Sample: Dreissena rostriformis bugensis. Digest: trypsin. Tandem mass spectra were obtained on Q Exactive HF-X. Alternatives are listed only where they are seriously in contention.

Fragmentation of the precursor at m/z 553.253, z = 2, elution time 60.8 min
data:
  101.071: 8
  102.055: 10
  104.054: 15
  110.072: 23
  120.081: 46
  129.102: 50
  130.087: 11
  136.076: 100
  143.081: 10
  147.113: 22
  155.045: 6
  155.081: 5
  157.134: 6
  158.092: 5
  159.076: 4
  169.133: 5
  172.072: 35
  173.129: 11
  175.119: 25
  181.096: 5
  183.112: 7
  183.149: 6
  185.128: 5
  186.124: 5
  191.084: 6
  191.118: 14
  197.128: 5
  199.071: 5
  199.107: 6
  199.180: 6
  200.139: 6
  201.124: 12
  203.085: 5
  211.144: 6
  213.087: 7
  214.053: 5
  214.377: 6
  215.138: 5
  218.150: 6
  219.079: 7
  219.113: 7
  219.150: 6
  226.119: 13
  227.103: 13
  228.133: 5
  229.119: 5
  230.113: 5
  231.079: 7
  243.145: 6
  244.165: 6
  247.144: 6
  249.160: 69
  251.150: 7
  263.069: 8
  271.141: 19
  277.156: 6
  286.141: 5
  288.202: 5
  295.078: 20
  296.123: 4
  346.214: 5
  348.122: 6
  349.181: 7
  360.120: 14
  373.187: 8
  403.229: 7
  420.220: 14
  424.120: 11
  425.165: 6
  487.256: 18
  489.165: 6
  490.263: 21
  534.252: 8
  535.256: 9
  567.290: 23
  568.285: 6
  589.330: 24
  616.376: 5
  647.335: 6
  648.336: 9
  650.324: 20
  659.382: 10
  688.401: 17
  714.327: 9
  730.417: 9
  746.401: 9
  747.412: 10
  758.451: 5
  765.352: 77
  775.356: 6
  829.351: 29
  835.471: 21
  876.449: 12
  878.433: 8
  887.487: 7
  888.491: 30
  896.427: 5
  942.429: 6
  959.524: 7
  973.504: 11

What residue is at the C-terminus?
That is arginine (R).

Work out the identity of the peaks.
y1 = 175.12 | y3 = 349.18 | y4 = 420.22 | y5 = 567.29 | y6 = 714.33 | y7 = 829.35 | y8 = 942.43 | b2 = 277.16 | y1-NH3 = 158.09 | y6-CH4SO = 650.32 | y7-CH4SO = 765.35 | y8-CH4SO = 878.43 | a2 = 249.16 | imm(M) = 104.05 | imm(F) = 120.08 | imm(Y) = 136.08

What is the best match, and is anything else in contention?
YIDM[+15.9949]FASSR, secure, 99%

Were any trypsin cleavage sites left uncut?
None.